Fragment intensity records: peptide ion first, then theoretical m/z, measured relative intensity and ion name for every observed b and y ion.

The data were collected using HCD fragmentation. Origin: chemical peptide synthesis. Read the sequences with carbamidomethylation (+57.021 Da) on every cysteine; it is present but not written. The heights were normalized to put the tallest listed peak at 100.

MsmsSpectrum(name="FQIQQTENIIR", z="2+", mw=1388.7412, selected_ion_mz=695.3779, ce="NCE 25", m_z=[175.119, 276.134, 288.203, 389.218, 401.287, 437.243, 501.272, 515.330, 517.277, 557.814, 621.844, 644.373, 645.336, 745.420, 873.479, 875.426, 989.469, 1001.537, 1102.553, 1114.621, 1215.637, 1242.680], ab=[10, 100, 9, 20, 3, 1, 3, 8, 7, 11, 4, 10, 4, 25, 35, 1, 1, 49, 2, 55, 1, 1], ann=["y1", "b2", "y2", "b3", "y3", "y7++", "y8++", "y4", "b4", "y9++", "y10++", "y5", "b5", "y6", "y7", "b7", "b8", "y8", "b9", "y9", "b10", "y10"])

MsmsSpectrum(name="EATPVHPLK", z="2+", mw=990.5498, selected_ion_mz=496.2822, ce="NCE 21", m_z=[147.113, 201.087, 260.197, 302.135, 345.719, 357.250, 396.242, 431.761, 494.309, 593.377, 635.315, 690.430, 791.477, 845.452], ab=[10, 20, 1, 23, 38, 28, 42, 4, 12, 2, 8, 100, 24, 5], ann=["y1", "b2", "y2", "b3", "y6++", "y3", "y7++", "y8++", "y4", "y5", "b6", "y6", "y7", "b8"])

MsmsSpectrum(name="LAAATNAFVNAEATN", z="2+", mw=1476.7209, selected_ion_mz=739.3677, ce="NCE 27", m_z=[133.061, 185.128, 234.108, 256.166, 305.146, 327.203, 542.293, 613.330, 619.268, 718.337, 760.399, 859.467, 865.405, 1044.547, 1173.590], ab=[100, 22, 89, 25, 21, 14, 14, 27, 11, 17, 20, 17, 10, 21, 18], ann=["y1", "b2", "y2", "b3", "y3", "b4", "b6", "b7", "y6", "y7", "b8", "b9", "y8", "b11", "b12"])